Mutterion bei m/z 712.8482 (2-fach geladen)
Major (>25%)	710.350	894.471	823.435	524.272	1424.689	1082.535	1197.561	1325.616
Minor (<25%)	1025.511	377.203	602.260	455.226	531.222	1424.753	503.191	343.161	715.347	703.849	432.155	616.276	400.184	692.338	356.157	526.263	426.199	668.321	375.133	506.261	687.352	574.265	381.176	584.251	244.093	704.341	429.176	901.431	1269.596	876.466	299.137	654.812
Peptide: VGADGMAIWFTEK (prob. 99%)
PTMs: none
Formula: C65H97N15O19S
Calculated monoisotopic mass: 1423.6806 Da
Mass error: +0.9 ppm
Intensity explained: 86%
Bond coverage: 9 of 12
Observed mass: 1423.682 Da
Order not shown by the fragments: G2-A3, T11-K13
Peak annotations: y3+ at 377.203 | y4+ at 524.272 | y5+ at 710.350 | y6+ at 823.435 | y7+ at 894.471 | y8+ at 1025.511 | y9+ at 1082.535 | y10+ at 1197.561 | y12+ at 1325.616 | b4+ at 343.161 | b5+ at 400.184 | b6+ at 531.222 | b7+ at 602.260 | b8+ at 715.347 | b9+ at 901.431 | y4-H2O+ at 506.261 | y5-H2O+ at 692.338 | y7-H2O+ at 876.466 | b7-H2O+ at 584.251 | a7+ at 574.265 | a8+ at 687.352 | precursor-H2O++ at 703.849 | precursor-NH3++ at 704.341 | precursor+ at 1424.689 | GAD internal at 244.093 | ADGM internal at 375.133

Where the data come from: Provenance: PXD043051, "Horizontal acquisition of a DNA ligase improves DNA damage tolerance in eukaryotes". Taxon: Adineta vaga. Conditions of this sample: material: whole animal soluble protein extract. Peptides were generated by digestion with trypsin. The instrument was timsTOF Pro.